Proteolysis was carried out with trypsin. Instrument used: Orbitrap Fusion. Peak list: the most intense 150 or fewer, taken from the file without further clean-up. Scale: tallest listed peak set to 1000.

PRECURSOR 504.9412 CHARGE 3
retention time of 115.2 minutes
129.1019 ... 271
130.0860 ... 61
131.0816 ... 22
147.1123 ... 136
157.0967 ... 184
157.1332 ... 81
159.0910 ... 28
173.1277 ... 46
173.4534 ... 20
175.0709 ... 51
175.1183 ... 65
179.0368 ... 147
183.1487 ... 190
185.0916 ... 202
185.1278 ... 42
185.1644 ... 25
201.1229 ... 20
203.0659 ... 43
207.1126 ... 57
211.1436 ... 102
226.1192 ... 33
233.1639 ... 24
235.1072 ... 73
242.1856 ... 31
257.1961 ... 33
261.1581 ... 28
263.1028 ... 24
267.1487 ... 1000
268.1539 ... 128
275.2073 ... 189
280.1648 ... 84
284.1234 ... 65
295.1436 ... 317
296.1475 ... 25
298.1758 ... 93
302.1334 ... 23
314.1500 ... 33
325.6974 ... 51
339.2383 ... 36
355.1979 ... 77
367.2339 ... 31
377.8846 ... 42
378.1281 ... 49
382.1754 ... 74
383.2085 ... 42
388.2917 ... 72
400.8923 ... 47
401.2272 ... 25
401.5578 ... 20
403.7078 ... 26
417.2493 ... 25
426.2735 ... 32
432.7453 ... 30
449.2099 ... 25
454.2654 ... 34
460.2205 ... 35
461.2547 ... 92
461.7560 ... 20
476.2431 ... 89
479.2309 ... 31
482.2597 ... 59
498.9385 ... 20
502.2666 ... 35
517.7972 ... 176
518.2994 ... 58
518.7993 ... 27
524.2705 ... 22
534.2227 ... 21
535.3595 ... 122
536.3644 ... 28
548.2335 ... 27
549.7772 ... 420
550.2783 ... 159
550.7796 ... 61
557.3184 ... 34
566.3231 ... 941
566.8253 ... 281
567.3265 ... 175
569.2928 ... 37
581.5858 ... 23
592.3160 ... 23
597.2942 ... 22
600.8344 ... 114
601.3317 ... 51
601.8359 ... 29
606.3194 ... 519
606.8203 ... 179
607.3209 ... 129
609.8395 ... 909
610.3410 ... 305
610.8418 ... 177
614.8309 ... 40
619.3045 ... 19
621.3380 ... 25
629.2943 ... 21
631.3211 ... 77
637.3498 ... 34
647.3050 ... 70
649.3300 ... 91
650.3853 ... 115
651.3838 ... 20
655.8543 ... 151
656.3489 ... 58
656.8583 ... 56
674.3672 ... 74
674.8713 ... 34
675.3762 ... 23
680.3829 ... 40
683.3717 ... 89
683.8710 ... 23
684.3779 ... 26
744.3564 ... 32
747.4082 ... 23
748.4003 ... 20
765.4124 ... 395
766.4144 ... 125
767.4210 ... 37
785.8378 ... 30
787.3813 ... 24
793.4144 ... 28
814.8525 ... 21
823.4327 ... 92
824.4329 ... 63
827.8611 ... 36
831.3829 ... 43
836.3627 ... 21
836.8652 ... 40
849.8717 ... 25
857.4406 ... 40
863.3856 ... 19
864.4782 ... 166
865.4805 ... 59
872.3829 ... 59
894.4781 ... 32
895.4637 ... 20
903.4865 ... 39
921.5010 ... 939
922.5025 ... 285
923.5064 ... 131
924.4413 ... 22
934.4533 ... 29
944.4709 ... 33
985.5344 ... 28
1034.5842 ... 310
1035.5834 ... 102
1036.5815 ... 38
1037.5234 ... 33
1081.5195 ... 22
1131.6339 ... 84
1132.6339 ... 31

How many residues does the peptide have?
It has 13 residues.

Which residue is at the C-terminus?
Lysine, K.

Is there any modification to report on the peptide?
No modifications to list.

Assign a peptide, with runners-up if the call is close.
{"FFSPLGVDDFIKK": "99%"}

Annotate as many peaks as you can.
129.1019: y1-H2O
130.0860: y1-NH3
147.1123: y1
157.0967: internal GV
183.1487: internal PL-CO
185.0916: internal SP
207.1126: internal FS-CO
211.1436: internal PL
233.1639: internal FI-CO
235.1072: internal FS
242.1856: internal IK
257.1961: y2-H2O
261.1581: internal FI
263.1028: internal DF
267.1487: a2
268.1539: a2 iso1
275.2073: y2
280.1648: internal SPL-H2O
295.1436: b2
296.1475: b2 iso1
298.1758: internal SPL
325.6974: y5(2+)
355.1979: internal SPLG
367.2339: internal PLGV
377.8846: y10(3+)
378.1281: internal DDF
382.1754: b3
383.2085: y6(2+)
388.2917: y3
432.7453: y7(2+)
461.2547: y8(2+)
461.7560: y8(2+) iso1
479.2309: b4
482.2597: internal PLGVD
498.9385: prec-H2O(3+)
517.7972: y9(2+)
518.2994: y9(2+) iso1
518.7993: y9(2+) iso2
535.3595: y4
536.3644: y4 iso1
557.3184: y10-H2O(2+)
566.3231: y10(2+)
566.8253: y10(2+) iso1
567.3265: y10(2+) iso2
592.3160: b5
600.8344: y11-H2O(2+)
601.3317: y11-H2O(2+) iso1
601.8359: y11-H2O(2+) iso2
609.8395: y11(2+)
610.3410: y11(2+) iso1
610.8418: y11(2+) iso2
621.3380: a6
631.3211: b6-H2O
649.3300: b6
650.3853: y5
651.3838: y5 iso1
674.3672: y12-H2O(2+)
674.8713: y12-H2O(2+) iso1
675.3762: y12-H2O(2+) iso2
683.3717: y12(2+)
683.8710: y12(2+) iso1
684.3779: y12(2+) iso2
747.4082: y6-H2O
748.4003: b7
765.4124: y6
766.4144: y6 iso1
767.4210: y6 iso2
864.4782: y7
865.4805: y7 iso1
903.4865: y8-H2O
921.5010: y8
922.5025: y8 iso1
923.5064: y8 iso2
1034.5842: y9
1035.5834: y9 iso1
1036.5815: y9 iso2
1131.6339: y10
1132.6339: y10 iso1